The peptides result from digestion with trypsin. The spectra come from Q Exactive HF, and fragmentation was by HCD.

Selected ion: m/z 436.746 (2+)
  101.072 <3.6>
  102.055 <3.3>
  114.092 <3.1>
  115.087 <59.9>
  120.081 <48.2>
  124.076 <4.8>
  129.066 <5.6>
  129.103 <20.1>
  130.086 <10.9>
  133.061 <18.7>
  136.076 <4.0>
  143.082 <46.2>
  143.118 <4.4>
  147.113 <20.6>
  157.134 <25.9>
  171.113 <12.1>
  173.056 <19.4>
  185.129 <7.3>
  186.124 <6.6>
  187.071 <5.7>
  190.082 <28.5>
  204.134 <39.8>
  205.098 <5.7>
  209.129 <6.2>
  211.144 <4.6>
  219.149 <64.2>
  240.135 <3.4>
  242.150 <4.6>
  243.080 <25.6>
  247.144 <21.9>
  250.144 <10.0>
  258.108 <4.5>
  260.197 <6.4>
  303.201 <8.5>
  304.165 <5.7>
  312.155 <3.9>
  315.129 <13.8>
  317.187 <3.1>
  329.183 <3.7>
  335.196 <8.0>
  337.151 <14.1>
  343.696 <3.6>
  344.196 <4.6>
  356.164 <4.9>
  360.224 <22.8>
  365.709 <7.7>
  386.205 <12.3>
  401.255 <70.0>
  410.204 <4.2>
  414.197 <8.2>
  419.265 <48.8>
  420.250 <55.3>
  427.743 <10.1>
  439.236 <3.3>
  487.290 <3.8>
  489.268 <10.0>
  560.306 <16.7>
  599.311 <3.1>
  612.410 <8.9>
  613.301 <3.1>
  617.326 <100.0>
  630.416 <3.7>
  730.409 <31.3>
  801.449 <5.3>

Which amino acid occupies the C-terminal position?
Lysine, written K.

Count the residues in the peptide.
A total of 10 residues.

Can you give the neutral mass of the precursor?
871.477 Da [(m/z − 1.00728) × 2].

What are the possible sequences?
{"AALGAEGVGK": "99%"}

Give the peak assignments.
y7 at 617.326, a2 at 115.087, b2 at 143.082, y2 at 204.134, y8 at 730.409, y4 at 360.224, y1 at 147.113, y1-H2O at 129.103, y6 at 560.306, internal-GAEG at 315.129, y1-NH3 at 130.086, precursor-H2O 2+ at 427.743, y5 at 489.268, y3 at 303.201, y8 2+ at 365.709, y2-H2O at 186.124, y9 at 801.449, internal-ALG at 242.150, internal-GAE at 258.108, E immonium at 102.055, y7-H2O at 599.311

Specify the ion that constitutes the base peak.
The peak at m/z 617.326 belongs to y7, i.e. the last 7 residues (GAEGVGK), charge 1+.

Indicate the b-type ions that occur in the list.
b2.

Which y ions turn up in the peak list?
y1, y2, y3, y4, y5, y6, y7, y8 and y9.